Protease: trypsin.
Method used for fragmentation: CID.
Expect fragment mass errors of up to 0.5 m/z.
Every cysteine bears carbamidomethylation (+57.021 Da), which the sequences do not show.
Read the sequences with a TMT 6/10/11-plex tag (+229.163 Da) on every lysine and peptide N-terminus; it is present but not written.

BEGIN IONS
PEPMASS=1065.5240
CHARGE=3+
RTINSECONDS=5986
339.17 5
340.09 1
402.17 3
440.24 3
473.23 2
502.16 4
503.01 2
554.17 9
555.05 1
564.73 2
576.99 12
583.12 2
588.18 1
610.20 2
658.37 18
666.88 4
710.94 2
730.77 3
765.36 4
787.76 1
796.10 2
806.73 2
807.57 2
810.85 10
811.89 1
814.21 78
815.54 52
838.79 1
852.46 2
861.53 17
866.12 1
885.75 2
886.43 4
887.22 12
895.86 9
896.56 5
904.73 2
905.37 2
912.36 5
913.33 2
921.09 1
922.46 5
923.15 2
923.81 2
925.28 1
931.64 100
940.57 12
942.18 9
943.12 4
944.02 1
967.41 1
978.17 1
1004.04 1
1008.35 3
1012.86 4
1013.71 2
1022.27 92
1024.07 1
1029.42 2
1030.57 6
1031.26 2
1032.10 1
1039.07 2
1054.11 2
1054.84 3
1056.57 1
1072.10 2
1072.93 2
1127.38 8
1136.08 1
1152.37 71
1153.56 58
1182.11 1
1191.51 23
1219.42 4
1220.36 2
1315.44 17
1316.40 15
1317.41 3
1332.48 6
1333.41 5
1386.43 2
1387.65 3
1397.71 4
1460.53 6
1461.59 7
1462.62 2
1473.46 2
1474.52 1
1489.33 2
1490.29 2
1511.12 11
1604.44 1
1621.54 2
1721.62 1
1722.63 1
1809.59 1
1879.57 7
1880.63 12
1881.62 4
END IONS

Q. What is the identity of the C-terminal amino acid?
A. Arginine, i.e. R.

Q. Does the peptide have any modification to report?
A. No reportable modification.

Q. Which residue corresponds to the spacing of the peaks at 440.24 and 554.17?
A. A residue mass of 114.04, that of asparagine (N), matches the observed gap of 113.93.

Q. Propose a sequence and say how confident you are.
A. PLNPNFCFLQCTSAYPLQPEDANLR, probability 0.99

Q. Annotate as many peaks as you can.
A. 931.64 = y16++; 1022.27 = b15++; 814.21 = y7+; 1152.37 = y10+; 1153.56 = y10+ iso1; 1191.51 = b18++ or a8+; 658.37 = y11++; 861.53 = b12++; 1315.44 = y11+; 1316.40 = y11+ iso1; 576.99 = y10++; 940.57 = b14++; 1511.12 = b24++; 810.85 = b11++; 895.86 = b13-H2O++; 554.17 = b3+; 942.18 = y8+; 1127.38 = b17++; 1461.59 = b10+ iso1; 1879.57 = b14+; 1460.53 = b10+; 1332.48 = b9+; 1333.41 = b9+ iso1; 912.36 = b6+; 765.36 = b5+; 1219.42 = b8+; 943.12 = y8+ iso1; 1012.86 = b15-H2O++; 440.24 = b2+; 402.17 = y3+; 1220.36 = b8+ iso1; 852.46 = b12-H2O++; 913.33 = b6+ iso1; 555.05 = b3+ iso1; 1721.62 = b12+; 1722.63 = b12+ iso1